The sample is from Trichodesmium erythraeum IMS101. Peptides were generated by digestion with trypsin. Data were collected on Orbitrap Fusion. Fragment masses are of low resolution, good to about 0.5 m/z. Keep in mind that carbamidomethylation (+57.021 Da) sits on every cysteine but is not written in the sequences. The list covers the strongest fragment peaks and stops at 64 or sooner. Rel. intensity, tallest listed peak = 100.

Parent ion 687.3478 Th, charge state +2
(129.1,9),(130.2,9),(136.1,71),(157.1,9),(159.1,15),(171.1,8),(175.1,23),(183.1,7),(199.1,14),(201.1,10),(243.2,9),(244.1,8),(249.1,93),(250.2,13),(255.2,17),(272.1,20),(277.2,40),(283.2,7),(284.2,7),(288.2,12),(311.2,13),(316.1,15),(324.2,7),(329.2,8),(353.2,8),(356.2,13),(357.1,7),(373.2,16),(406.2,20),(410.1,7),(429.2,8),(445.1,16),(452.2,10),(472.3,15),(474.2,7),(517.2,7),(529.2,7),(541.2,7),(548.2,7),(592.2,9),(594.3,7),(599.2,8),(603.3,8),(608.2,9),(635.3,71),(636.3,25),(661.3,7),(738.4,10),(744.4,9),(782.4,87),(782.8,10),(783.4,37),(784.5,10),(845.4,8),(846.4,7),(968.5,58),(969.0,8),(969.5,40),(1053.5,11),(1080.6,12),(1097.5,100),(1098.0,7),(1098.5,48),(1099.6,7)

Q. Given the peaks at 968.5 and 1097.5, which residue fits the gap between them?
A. Subtraction gives 129.0, which matches the residue mass of glutamate (E) (129.0).

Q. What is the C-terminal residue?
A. It is arginine (R).

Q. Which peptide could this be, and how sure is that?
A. YIEWFYVTPR, confident

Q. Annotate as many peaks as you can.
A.
  157.1 y1-H2O
  159.1 immonium W
  175.1 y1
  249.1 a2
  255.2 y2-NH3
  272.1 y2
  277.2 b2
  356.2 y3-NH3
  373.2 y3
  406.2 b3
  472.3 y4
  592.2 b4
  635.3 y5
  636.3 y5 13C
  782.4 y6
  968.5 y7
  1080.6 y8-NH3
  1097.5 y8

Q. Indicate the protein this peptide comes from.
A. Sterol desaturase-like (Tery_3134, Q10ZR0), residues 184 to 193.

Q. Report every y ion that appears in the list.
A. y1, y2, y3, y4, y5, y6, y7 and y8.

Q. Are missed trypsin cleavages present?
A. Missed cleavages: none.